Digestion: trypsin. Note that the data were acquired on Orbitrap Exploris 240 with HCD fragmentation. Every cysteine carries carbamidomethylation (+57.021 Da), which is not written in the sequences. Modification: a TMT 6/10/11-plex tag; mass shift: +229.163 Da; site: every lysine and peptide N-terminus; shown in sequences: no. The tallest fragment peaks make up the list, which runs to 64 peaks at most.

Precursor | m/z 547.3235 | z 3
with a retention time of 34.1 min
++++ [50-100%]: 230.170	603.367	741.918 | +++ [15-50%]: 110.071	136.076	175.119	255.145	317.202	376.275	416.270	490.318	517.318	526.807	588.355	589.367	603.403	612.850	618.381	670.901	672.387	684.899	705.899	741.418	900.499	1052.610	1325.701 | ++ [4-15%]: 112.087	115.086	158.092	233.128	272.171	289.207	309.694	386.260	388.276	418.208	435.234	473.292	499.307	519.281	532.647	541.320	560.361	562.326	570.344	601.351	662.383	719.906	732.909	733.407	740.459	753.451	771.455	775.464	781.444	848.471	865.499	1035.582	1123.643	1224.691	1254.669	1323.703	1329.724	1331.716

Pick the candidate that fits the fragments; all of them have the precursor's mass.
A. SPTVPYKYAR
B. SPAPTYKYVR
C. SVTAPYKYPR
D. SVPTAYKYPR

Choice C (SVTAPYKYPR).

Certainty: very high
Explained peaks: [(230.17, "cleaved tag"), (603.37, "b7++"), (588.36, "b4"), (1052.61, "y6"), (517.32, "b3"), (684.90, "b8++"), (526.81, "y6++"), (255.15, "y2-NH3"), (136.08, "immonium Y"), (175.12, "y1"), (416.27, "b2"), (618.38, "int PYK"), (612.85, "y8++"), (317.20, "b1"), (662.38, "y9++"), (562.33, "y7++"), (1035.58, "y6-NH3"), (272.17, "y2"), (1224.69, "y8"), (1123.64, "y7"), (499.31, "b3-H2O"), (541.32, "p-H2O+++"), (112.09, "immonium R-NH3"), (560.36, "a4"), (388.28, "a2"), (435.23, "y3"), (848.47, "b6"), (781.44, "int PYKY"), (158.09, "y1-NH3"), (775.46, "y4-NH3"), (570.34, "b4-H2O"), (418.21, "y3-NH3"), (289.21, "a1")]